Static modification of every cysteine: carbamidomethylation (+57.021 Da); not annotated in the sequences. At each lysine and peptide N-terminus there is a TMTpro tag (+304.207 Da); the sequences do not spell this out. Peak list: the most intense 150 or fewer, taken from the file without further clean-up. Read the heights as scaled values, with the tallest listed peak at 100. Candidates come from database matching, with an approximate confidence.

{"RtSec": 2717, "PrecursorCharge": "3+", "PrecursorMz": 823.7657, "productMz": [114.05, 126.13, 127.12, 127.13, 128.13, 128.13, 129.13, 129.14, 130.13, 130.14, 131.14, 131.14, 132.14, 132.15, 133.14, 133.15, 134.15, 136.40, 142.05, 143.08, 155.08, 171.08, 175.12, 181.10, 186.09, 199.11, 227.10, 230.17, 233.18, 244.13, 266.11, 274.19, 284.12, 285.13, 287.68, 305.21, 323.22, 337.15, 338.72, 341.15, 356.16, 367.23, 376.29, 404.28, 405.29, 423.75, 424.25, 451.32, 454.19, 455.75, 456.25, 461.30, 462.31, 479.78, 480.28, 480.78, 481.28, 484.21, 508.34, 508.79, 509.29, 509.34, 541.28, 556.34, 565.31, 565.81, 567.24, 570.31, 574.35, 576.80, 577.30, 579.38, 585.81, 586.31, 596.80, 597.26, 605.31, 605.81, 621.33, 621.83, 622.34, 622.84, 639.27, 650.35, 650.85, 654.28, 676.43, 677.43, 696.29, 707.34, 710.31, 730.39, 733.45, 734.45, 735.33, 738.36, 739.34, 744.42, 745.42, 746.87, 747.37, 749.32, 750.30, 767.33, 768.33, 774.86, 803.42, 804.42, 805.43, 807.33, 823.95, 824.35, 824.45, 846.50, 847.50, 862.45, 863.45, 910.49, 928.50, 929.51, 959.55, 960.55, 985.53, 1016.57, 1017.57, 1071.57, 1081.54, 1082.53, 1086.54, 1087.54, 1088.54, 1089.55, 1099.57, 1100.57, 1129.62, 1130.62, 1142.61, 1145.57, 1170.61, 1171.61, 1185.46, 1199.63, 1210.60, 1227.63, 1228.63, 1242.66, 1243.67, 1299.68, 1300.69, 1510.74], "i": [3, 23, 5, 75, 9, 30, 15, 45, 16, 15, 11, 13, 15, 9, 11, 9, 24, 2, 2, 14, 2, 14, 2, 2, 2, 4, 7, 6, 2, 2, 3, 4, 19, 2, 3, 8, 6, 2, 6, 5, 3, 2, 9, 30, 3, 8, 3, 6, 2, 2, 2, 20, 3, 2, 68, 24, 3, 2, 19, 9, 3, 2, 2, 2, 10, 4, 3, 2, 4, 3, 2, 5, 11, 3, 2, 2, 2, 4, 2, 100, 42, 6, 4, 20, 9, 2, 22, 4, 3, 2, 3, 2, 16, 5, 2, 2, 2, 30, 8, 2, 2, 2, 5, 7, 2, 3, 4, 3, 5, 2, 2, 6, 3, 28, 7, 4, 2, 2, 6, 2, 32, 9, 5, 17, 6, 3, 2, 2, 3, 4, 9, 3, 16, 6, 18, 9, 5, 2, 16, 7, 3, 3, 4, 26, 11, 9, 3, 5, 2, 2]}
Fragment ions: reporter ion 126.13; reporter ion 127.12; reporter ion 127.13; reporter ion 128.13; reporter ion 128.13; reporter ion 129.13; reporter ion 129.14; reporter ion 130.13; reporter ion 130.14; reporter ion 131.14; reporter ion 131.14; reporter ion 132.14; reporter ion 132.15; reporter ion 133.14; reporter ion 133.15; reporter ion 134.15; internal-GP(ox)-CO 143.08; internal-GP 155.08; internal-GP(ox) 171.08; internal-NA 186.09; internal-P(ox)P(ox)-CO 199.11; internal-P(ox)P(ox) 227.10; internal-GP(ox)P(ox) 284.12; internal-GP(ox)P(ox)+i 285.13; intact tag 305.21; y4(2+) 338.72; internal-GP(ox)P(ox)G 341.15; internal-PSGN 356.16; y5(2+) 367.23; a1 376.29; b1 404.28; b1+i 405.29; y6(2+) 423.75; y6(2+)+i 424.25; y1 451.32; internal-P(ox)GP(ox)P(ox)G 454.19; b2 461.30; b2+i 462.31; y7(2+) 480.28; y7(2+)+i 480.78; y7(2+)+2i 481.28; internal-PSGNAG 484.21; y2 508.34; y8(2+) 508.79; y8(2+)+i 509.29; y2+i 509.34; b3-H2O 556.34; y9(2+) 565.31; y9(2+)+i 565.81; internal-P(ox)P(ox)GP(ox)P(ox)G 567.24; b3 574.35; y3 579.38; y10(2+) 621.83; y10(2+)+i 622.34; y10(2+)+2i 622.84; y11(2+) 650.35; y11(2+)+i 650.85; y4 676.43; y4+i 677.43; y5 733.45; y5+i 734.45; b5 744.42; b5+i 745.42; y6 846.50; y6+i 847.50; b7-H2O 910.49; b7 928.50; b7+i 929.51; y7 959.55; y7+i 960.55; b8 985.53; y8 1016.57; y8+i 1017.57; a9 1071.57; b9-NH3 1082.53; b9 1099.57; b9+i 1100.57; y9 1129.62; y9+i 1130.62; a10 1142.61; b10 1170.61; b10+i 1171.61; a11 1199.63; b11-NH3 1210.60; b11 1227.63; b11+i 1228.63; y10 1242.66; y10+i 1243.67; y11 1299.68; y11+i 1300.69; b14 1510.74
What it could be:
1. VGP(ox)P(ox)GPSGNAGP(ox)P(ox)GP(ox)P(ox)GPAGK (confidence 75%)
Neutral mass: 2468.275 Da

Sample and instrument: The sample was sourced from Homo sapiens. The proteins had been digested by trypsin. Fragmentation: HCD; instrument: Orbitrap Exploris 480.